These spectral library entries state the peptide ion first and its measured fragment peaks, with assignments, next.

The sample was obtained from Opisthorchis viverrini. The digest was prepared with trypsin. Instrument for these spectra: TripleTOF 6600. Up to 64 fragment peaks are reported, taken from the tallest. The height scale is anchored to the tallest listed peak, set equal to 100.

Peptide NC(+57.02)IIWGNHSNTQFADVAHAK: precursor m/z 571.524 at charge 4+
103.049 <14>
110.071 <14> = Imm-H
120.082 <81> = Imm-F
129.103 <14> = y1-H2O
132.075 <34>
133.064 <18>
136.076 <28>
147.109 <14>
187.079 <14>
199.182 <40>
246.135 <21>
247.081 <18> = a2
274.128 <14>
275.083 <80> = b2
297.154 <18>
329.138 <18>
355.209 <17> = y3
371.133 <25> = b3-NH3
388.169 <76> = b3
426.247 <54> = y4
429.730 <25> = y8 2+
433.191 <14>
471.241 <14>
494.244 <15>
501.243 <32> = b4
525.312 <32> = y5
632.981 <29>
640.276 <18> = b11-H2O 2+
640.310 <36>
640.335 <29> = y6
640.357 <61>
644.823 <15> = y12 2+
649.281 <32> = b11 2+
670.305 <21> = b5-NH3
678.311 <19>
711.370 <100> = y7
711.393 <65>
712.328 <18>
797.336 <25>
798.849 <22>
809.361 <23>
858.430 <47> = y8
858.469 <43>
859.456 <37>
886.399 <17>
891.901 <32> = y16 2+
891.940 <25>
892.366 <19>
892.424 <43>
922.454 <15>
925.406 <18>
948.967 <14>
953.456 <18>
1021.481 <18>
1039.457 <22>
1072.437 <14>
1072.481 <15>
1141.662 <61>
1288.646 <15> = y12
1314.628 <42>
1372.653 <18>
1425.625 <47> = b12
1596.771 <36> = y15
2405.089 <37>
Reliability: 0.99

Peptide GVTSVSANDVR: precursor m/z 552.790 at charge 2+
116.023 <12>
129.105 <41> = a2
157.098 <27> = b2
175.113 <11>
258.146 <15> = b3
274.196 <49>
325.191 <11>
327.163 <30> = b4-H2O
391.185 <18>
409.213 <21>
411.190 <11>
416.240 <20>
426.236 <39> = b5-H2O
482.556 <19>
503.253 <19> = y4
530.279 <12>
534.778 <11>
542.753 <23>
543.789 <23> = precursor-H2O 2+
574.301 <23> = y5
621.307 <16>
622.296 <20>
661.294 <26>
661.308 <26>
661.327 <100> = y6
661.352 <38>
692.313 <23>
692.363 <15>
719.370 <11>
747.356 <15>
760.397 <79> = y7
795.373 <8>
803.348 <8>
847.424 <49> = y8
948.476 <72> = y9
1455.647 <6>
Reliability: 0.99

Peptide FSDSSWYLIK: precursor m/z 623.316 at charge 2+
120.075 <22>
120.079 <61>
120.083 <52> = Imm-F
120.086 <39>
130.092 <19>
147.112 <31> = y1
162.090 <31>
203.064 <13>
207.113 <61> = a2
235.107 <27> = b2
260.188 <13>
337.098 <14>
373.283 <23> = y3
381.210 <9>
413.207 <12>
433.175 <9>
437.186 <17>
478.229 <9>
500.284 <9>
516.258 <12>
530.786 <38>
546.289 <14>
564.270 <10>
585.651 <9>
586.393 <12>
607.342 <20>
614.313 <17> = precursor-H2O 2+
619.296 <14>
694.339 <13>
722.416 <29> = y5
737.372 <17>
752.325 <18>
809.439 <35>
809.467 <22> = y6
809.491 <22>
839.355 <13>
849.431 <48>
886.571 <14>
896.479 <17> = y7
896.504 <45>
993.504 <13> = y8-H2O
1011.510 <100> = y8
1011.528 <67>
1011.539 <39>
1011.577 <13>
1060.614 <22>
1098.517 <26>
1098.548 <74> = y9
1098.589 <31>
1099.571 <30>
1149.446 <9>
Reliability: 0.90

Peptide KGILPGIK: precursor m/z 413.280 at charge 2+
111.055 <6>
120.081 <12>
129.053 <6>
129.101 <31>
143.120 <6>
147.115 <21> = y1
169.093 <6>
197.168 <6>
201.136 <6>
242.188 <6> = y2-H2O
255.196 <9>
260.199 <6> = y2
272.070 <9>
299.210 <6> = b3
328.202 <9>
353.215 <9>
379.203 <9>
404.781 <40>
527.256 <10>
527.358 <17> = y5
551.339 <9>
566.371 <6> = b6
596.322 <6>
611.347 <6>
640.446 <15> = y6
679.463 <31> = b7
697.419 <10>
697.441 <19>
697.451 <27>
697.470 <85> = y7
725.456 <6>
726.440 <6>
808.508 <40>
808.526 <37>
825.529 <100>
825.609 <33>
825.626 <21>
826.558 <73>
Reliability: 0.98